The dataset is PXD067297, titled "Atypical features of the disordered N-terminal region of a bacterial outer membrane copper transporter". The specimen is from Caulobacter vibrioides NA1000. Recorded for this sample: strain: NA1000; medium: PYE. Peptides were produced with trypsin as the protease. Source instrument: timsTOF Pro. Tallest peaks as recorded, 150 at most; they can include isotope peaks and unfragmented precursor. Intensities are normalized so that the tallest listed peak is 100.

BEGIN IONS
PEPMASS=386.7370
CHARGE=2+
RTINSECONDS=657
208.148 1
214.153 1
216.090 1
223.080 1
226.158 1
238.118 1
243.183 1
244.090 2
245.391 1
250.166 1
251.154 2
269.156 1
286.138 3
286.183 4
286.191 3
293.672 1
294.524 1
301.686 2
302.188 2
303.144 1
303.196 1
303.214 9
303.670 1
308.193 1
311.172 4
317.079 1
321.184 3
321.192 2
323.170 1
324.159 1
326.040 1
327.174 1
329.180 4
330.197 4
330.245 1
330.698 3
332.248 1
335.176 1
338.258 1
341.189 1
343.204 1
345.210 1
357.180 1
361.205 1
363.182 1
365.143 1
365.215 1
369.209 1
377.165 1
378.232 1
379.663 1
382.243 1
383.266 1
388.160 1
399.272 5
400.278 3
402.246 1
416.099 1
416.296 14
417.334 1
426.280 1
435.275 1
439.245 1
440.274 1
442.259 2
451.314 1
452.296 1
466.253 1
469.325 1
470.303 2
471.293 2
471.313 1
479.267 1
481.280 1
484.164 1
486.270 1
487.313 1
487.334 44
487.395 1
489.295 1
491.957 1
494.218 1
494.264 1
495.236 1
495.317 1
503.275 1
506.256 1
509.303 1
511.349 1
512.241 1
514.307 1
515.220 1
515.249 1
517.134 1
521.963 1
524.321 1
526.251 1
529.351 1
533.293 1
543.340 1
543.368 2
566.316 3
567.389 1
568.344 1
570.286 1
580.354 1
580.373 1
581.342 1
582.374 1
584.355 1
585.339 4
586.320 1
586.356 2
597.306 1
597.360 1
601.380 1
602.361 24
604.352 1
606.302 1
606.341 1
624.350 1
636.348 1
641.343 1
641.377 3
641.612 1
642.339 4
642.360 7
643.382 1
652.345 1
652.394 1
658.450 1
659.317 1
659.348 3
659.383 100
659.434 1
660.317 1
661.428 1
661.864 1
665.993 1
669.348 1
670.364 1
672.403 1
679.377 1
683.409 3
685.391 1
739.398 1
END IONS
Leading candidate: IGDAIKR
ID confidence: 99%
Close rivals: none in contention
Mods: none | Calculated monoisotopic mass: 771.4603 Da | Matched intensity: 67% | Bonds covered: 5 of 6 | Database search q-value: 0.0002 | Protein: CsbD family protein (CA606_10815, A0A2S1B7J8) | Protein positions: 54-60 | Taxon: Caulobacter vibrioides | Measured neutral mass: 771.459 Da
Marked peaks: 244.090 GDA internal, 286.138 b3, 286.191 y2-NH3, 301.686 y5^2, 303.214 y2, 321.192 y6-H2O^2, 329.180 a4, 330.197 y6^2, 330.698 y6^2+i, 357.180 b4, 399.272 y3-NH3, 416.296 y3, 469.325 y4-H2O, 470.303 y4-NH3, 487.334 y4, 580.354 b6-H2O, 584.355 y5-H2O, 585.339 y5-NH3, 602.361 y5, 641.377 y6-H2O, 642.360 y6-NH3, 659.383 y6